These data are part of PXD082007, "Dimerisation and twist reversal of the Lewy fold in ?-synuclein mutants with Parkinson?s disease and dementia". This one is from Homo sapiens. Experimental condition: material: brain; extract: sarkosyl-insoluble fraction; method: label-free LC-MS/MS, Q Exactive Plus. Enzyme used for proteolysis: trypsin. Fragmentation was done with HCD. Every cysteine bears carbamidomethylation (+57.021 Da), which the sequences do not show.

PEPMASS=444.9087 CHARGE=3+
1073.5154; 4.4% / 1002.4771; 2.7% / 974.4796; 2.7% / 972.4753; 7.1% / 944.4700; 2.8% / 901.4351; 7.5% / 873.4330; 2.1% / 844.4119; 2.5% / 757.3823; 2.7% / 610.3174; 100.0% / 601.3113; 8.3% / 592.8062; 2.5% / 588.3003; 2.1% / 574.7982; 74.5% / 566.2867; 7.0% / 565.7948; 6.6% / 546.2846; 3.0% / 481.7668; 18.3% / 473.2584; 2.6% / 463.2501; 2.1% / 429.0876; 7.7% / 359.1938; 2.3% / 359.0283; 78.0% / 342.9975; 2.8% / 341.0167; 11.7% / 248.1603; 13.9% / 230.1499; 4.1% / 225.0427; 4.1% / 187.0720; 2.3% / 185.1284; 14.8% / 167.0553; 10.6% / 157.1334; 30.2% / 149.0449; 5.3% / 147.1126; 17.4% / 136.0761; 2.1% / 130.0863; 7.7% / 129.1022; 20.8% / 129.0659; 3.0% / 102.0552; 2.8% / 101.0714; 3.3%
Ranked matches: {"LAGEIRETSQTK": "confident, 99%"}
Modified residues: none
Chemical formula: C55H97N17O21
Calculated mass: 1331.7045 Da
Precursor error: -0.2 ppm
Cleavages seen: 7 of 11
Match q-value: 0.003
Protein match: AP-2 complex subunit sigma (AP2S1, P53680)
Protein positions: 119-130
Neutral mass: 1331.704 Da
Cleavage: one end was not made by the enzyme
Peak labels: Imm-Q = 101.0714 | Imm-E = 102.0552 | int. AG = 129.0659 | y1-H2O = 129.1022 | y1-NH3 = 130.0863 | y1 = 147.1126 | a2 = 157.1334 | b2 = 185.1284 | int. GE = 187.0720 | y2-H2O = 230.1499 | y2 = 248.1603 | y3-NH3 = 359.1938 | y4 = 463.2501 | y8-NH3++ = 473.2584 | y8++ = 481.7668 | y9++ = 546.2846 | y10-H2O++ = 565.7948 | y10-NH3++ = 566.2867 | y10++ = 574.7982 | y11-H2O++ = 601.3113 | y11++ = 610.3174